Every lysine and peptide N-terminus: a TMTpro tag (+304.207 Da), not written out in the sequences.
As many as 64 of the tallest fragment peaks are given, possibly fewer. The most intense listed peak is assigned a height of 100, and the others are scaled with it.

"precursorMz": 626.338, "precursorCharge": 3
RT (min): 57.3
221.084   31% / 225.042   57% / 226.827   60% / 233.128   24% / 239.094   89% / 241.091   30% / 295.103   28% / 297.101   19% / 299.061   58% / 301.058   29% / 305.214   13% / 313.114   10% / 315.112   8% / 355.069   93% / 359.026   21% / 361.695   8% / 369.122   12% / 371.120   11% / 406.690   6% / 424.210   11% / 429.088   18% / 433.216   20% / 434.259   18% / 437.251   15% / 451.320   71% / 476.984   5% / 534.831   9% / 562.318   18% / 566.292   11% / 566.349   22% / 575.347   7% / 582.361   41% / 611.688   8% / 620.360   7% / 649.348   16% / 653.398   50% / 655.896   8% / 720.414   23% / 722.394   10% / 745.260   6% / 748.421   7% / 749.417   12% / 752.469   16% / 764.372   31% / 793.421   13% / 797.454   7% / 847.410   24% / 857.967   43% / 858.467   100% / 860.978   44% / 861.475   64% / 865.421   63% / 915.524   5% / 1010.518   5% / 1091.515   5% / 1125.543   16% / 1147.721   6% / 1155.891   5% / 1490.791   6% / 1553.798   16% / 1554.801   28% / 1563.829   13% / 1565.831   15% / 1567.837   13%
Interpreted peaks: 451.320 is y1 +K; 582.361 is y2 +M; 653.398 is y3 +A; 752.469 is y4 +V; 915.524 is y5 +Y; 434.259 is b1 +E; 562.318 is b2 +Q; 649.348 is b3 +S; 764.372 is b4 +D; 865.421 is b5 +T; 1125.543 is b7 +PY; 847.410 is b5-H2O; 305.214 is intact tag
Peptide call: EQSDTPYVAMK
Assignment confidence: near certain
Close rivals: nothing close
Modifications: only the fixed ones; Elemental formula: C70[13C]14H135N15[15N]4O26S; Intensity explained: 25%; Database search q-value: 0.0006; Residues whose order the peaks leave open: none

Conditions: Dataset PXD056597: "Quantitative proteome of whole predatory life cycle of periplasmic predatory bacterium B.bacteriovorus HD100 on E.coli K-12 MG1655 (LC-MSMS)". Sample from Bdellovibrio bacteriovorus HD100. Sample conditions: strain: HD100 and K-12 MG1655; material: cell pellet; genotype: wild type; medium: Ca/HEPES buffer. The enzyme used for digestion was trypsin. Data were collected on Orbitrap Fusion Lumos.